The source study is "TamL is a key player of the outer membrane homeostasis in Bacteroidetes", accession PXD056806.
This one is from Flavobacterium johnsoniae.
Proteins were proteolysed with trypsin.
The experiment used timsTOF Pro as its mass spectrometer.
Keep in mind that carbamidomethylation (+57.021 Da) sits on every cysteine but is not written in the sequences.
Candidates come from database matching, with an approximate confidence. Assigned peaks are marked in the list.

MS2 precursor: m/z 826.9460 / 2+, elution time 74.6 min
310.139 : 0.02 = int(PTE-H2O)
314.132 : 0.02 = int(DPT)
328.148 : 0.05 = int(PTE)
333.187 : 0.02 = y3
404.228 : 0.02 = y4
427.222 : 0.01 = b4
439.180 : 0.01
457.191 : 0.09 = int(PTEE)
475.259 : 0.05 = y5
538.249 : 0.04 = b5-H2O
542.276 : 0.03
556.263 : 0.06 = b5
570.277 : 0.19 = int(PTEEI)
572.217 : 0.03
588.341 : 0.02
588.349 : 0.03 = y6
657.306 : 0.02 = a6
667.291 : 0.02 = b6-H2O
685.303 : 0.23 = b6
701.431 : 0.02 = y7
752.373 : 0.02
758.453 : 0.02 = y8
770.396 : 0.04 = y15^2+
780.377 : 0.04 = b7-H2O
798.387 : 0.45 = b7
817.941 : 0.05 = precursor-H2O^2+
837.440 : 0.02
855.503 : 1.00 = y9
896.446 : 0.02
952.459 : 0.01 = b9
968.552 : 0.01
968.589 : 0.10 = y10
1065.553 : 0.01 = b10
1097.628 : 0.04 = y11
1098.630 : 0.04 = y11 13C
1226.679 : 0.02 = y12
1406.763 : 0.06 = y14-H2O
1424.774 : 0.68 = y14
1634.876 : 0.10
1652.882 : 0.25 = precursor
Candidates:
  LDPTEEIPGLIAAGTR - 0.99
Elemental formula: C72H121N19O25 | Monoisotopic mass: 1651.8781 Da | Error: -0.4 ppm | Backbone bonds with an ion: 12 of 15 | Protein match: TonB-linked outer membrane protein, SusC/RagA family (SAMN05444388_102376, A0A1M5J463) | Specificity: one end was not made by the enzyme | Residues the ladder does not order: P3-T4, G14-R16